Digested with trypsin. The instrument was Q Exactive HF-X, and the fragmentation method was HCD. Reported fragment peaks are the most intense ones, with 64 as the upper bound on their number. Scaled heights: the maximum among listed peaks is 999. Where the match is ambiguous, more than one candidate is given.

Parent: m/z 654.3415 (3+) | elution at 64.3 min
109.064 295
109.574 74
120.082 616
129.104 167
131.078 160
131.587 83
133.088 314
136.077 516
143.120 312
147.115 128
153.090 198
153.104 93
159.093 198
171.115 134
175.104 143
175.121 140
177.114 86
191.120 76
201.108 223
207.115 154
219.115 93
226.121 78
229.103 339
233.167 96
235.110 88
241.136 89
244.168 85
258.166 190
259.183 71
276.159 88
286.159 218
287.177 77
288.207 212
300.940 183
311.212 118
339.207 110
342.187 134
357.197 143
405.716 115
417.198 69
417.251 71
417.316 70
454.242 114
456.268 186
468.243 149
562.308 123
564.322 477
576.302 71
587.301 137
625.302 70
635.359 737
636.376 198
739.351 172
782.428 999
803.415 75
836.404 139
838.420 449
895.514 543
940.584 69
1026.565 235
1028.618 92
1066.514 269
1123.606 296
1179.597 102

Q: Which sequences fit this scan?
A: YADKFNVPMLFAFELR
Estimated probability: 90%

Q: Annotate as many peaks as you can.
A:
120.082  imm. F
136.077  imm. Y
175.121  y_1
191.120  int(FA-CO)
201.108  int(PM-CO)
207.115  a_2
219.115  int(FA)
229.103  int(PM)
235.110  b_2
288.207  y_2
342.187  int(PML)
417.251  y_3
468.243  b_8^2
562.308  y_9^2
564.322  y_4
625.302  b_5
635.359  y_5
739.351  b_6
782.428  y_6
838.420  b_7
895.514  y_7
1026.565  y_8
1066.514  b_9
1123.606  y_9
1179.597  b_10